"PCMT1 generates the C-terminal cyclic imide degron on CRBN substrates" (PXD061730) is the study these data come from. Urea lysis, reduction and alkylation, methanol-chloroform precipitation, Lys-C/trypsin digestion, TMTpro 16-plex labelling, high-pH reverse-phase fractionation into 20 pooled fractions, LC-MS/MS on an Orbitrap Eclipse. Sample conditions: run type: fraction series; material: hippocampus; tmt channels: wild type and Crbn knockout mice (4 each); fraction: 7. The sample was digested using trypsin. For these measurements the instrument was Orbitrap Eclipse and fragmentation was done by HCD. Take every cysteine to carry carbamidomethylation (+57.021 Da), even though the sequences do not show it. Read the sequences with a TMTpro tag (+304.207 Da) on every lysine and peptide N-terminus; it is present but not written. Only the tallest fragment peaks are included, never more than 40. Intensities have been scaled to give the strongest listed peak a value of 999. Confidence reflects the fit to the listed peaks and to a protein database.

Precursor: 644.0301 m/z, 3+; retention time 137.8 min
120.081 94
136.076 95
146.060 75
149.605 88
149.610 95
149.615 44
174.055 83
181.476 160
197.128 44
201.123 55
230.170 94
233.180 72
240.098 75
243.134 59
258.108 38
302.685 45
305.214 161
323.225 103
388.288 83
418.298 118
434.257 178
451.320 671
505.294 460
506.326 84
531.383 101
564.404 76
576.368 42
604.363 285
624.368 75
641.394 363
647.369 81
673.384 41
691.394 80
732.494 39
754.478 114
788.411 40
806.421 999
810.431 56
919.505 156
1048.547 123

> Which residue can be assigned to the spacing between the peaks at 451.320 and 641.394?
It works out to 190.074, which fits tryptophan (W) with oxidation to kynurenine (residue mass 190.074).

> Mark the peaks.
240.10 -> int. EQ-H2O, 243.13 -> int. LE, 258.11 -> int. EQ, 305.21 -> cleaved tag, 434.26 -> b1, 451.32 -> y1, 505.29 -> b2, 576.37 -> a3, 604.36 -> b3, 624.37 -> y2-NH3, 641.39 -> y2, 673.38 -> b4-H2O, 691.39 -> b4, 754.48 -> y3, 788.41 -> b5-H2O, 806.42 -> b5, 919.51 -> b6, 1048.55 -> b7

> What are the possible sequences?
EAVSDLEQLW[Trp->Kynurenin]K
Confidence: very likely, 90%
Competing matches: n/a

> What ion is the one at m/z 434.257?
The identity of the m/z 434.257 peak is b1: the first residue (E), charge 1+.

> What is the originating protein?
Signal recognition particle subunit SRP72 (Srp72, F8VQC1, Mus musculus), residues 465 to 475.